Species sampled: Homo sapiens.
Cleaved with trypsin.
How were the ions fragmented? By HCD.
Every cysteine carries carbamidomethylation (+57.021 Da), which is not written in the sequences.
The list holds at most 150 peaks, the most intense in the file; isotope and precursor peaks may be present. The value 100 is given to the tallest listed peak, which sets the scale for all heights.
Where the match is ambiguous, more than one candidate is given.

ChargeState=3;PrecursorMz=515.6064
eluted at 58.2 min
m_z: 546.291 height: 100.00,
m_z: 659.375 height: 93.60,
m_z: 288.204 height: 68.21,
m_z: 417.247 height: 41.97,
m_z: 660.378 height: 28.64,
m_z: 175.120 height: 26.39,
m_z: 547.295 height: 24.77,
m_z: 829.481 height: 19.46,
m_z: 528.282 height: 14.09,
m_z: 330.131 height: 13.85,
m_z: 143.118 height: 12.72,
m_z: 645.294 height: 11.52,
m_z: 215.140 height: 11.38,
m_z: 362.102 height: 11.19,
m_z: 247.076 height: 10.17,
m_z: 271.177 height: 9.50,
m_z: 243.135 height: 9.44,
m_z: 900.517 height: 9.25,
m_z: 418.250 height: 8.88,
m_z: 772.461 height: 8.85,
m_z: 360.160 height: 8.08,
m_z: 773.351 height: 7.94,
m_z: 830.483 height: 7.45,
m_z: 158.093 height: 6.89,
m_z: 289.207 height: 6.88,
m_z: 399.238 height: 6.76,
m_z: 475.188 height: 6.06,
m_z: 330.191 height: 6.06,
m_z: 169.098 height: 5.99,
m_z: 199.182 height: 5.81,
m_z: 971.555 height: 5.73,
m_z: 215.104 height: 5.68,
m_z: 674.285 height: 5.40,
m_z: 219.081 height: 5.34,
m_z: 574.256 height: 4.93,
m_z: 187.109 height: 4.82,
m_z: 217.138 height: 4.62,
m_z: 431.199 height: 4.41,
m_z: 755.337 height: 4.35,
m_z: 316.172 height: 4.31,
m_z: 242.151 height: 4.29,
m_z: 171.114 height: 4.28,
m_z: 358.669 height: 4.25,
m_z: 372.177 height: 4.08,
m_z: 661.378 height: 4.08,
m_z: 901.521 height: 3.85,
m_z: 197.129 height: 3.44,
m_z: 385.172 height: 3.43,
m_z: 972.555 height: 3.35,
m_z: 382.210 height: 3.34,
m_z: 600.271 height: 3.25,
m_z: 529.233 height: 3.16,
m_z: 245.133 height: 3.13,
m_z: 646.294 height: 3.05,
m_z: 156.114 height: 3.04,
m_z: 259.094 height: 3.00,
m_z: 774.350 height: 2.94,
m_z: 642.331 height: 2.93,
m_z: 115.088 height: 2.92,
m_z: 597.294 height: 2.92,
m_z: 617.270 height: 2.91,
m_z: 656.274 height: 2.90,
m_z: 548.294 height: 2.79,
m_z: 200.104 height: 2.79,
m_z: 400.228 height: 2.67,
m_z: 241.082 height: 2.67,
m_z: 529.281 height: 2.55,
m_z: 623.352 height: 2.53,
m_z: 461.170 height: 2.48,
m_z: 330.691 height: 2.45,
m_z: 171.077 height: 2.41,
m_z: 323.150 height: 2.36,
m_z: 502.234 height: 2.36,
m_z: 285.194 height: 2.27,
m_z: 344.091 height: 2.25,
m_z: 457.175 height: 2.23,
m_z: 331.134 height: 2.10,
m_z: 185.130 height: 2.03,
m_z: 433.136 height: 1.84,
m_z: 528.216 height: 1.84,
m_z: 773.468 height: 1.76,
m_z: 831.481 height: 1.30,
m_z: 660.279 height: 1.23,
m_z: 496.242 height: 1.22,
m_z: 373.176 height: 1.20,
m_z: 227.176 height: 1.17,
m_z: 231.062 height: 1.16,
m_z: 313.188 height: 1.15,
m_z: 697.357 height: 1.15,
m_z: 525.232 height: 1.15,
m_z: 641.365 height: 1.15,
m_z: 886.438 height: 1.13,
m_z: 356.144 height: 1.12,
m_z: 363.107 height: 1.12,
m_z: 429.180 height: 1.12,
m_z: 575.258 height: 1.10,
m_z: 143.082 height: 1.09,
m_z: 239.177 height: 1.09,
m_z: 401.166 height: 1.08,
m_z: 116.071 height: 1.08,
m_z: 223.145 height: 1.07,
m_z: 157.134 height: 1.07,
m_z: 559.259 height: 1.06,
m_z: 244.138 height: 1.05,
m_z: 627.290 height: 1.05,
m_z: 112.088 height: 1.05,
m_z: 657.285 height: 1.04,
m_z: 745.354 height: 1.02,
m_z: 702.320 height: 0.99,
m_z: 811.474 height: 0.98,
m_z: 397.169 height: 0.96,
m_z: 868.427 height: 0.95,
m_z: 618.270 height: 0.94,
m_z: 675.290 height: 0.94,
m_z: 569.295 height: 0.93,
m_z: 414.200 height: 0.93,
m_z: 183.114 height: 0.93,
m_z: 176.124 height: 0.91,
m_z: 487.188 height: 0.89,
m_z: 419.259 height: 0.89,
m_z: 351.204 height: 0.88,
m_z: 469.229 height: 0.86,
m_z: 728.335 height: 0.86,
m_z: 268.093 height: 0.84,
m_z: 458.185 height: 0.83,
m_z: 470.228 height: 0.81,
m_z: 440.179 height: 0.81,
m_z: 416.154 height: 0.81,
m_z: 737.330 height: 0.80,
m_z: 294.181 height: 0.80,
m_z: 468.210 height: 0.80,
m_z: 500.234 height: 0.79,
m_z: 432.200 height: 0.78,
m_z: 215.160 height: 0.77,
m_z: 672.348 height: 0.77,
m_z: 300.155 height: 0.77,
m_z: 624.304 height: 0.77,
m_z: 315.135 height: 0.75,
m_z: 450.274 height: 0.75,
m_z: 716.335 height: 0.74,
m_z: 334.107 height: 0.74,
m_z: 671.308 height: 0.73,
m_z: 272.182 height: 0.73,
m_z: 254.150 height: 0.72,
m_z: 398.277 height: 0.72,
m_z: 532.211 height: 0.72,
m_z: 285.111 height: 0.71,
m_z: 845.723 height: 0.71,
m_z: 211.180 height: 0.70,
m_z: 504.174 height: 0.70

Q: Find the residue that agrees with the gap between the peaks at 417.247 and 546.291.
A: A residue mass of 129.043, that of glutamate (E), matches the observed gap of 129.044.

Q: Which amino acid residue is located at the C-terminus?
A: R, arginine.

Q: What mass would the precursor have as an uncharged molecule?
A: That works out to 1543.797 Da: (m/z − 1.00728) × 3.

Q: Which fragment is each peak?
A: 175.12 is y1+ +R | 288.20 is y2+ +L | 417.25 is y3+ +E | 546.29 is y4+ +E | 659.38 is y5+ +L | 330.19 is y5++ | 772.46 is y6+ +L | 829.48 is y7+ +G | 900.52 is y8+ +A | 971.56 is y9+ +A | 215.10 is b2+ +VD | 330.13 is b3+ +D | 461.17 is b4+ +M | 574.26 is b5+ +L | 645.29 is b6+ +A | 716.34 is b7+ +A | 773.35 is b8+ +G | 886.44 is b9+ +L | 158.09 is y1-NH3+ | 271.18 is y2-NH3+ | 399.24 is y3-H2O+ | 528.28 is y4-H2O+ | 641.37 is y5-H2O+ | 811.47 is y7-H2O+ | 755.34 is b8-H2O+ | 868.43 is b9-H2O+ | 187.11 is a2+ | 745.35 is a8+ | 115.09 is AA-CO internal | 143.08 is AA internal | 143.12 is GL-CO internal | 157.13 is LA-CO internal | 171.11 is GL internal | 185.13 is LA internal | 199.18 is LL-CO internal | 200.10 is AAG internal | 215.14 is LE-CO internal | 217.14 is ML-CO internal | 219.08 is DM-CO internal | 227.18 is LL internal | 231.06 is DD internal | 241.08 is EE-H2O internal | 242.15 is AGL internal | 243.14 is LE internal | 245.13 is ML internal | 247.08 is DM internal | 259.09 is EE internal | 313.19 is LAAG internal | 316.17 is MLA internal | 360.16 is DML internal | 362.10 is DDM internal | 372.18 is LEE internal | 431.20 is DMLA internal | 475.19 is DDML internal | 112.09 is imm(R-NH3) | 176.12 is y1+ isotope | 244.14 is LE internal isotope | 272.18 is y2-NH3+ isotope | 289.21 is y2+ isotope | 330.69 is y5++ isotope | 331.13 is b3+ isotope | 363.11 is DDM internal isotope | 418.25 is y3+ isotope | 432.20 is DMLA internal isotope | 529.28 is y4-H2O+ isotope | 547.30 is y4+ isotope | 548.29 is y4+ 2nd isotope | 575.26 is b5+ isotope | 646.29 is b6+ isotope | 660.38 is y5+ isotope | 661.38 is y5+ 2nd isotope | 773.47 is y6+ isotope | 774.35 is b8+ isotope | 830.48 is y7+ isotope | 831.48 is y7+ 2nd isotope | 901.52 is y8+ isotope | 972.56 is y9+ isotope

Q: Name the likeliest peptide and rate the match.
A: VDDMLAAGLLEELR - high, 99%